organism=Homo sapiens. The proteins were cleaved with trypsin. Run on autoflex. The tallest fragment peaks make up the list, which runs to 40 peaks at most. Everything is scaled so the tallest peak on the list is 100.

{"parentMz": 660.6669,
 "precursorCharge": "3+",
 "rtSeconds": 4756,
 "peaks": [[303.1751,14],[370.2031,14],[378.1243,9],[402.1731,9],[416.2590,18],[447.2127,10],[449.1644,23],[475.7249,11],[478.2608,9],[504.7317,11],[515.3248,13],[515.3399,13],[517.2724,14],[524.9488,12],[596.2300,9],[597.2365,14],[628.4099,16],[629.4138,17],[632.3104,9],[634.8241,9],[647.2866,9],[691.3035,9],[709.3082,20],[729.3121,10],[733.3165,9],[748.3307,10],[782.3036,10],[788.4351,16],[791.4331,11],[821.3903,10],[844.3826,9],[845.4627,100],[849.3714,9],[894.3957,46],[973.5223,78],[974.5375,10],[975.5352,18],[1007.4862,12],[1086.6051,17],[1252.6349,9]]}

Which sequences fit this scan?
{"GQIAFDDFIQGC[Carbamidomethyl]IVLQR": "almost certain, 99%"}

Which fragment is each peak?
y7 845.46, y8 973.52, b8 894.40, AFDD internal 449.16, y3 416.26, y9 1086.61, y6 788.44, y5 628.41, b5 517.27, b4 370.20, y2 303.18, y4 515.32, b9 1007.49, b7-H2O 729.31, FDD internal 378.12, b6 632.31

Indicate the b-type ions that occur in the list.
b4, b5, b6, b8 and b9.

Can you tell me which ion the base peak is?
That peak, m/z 845.4627, is y7: the last 7 residues (GCIVLQR), charge 1+.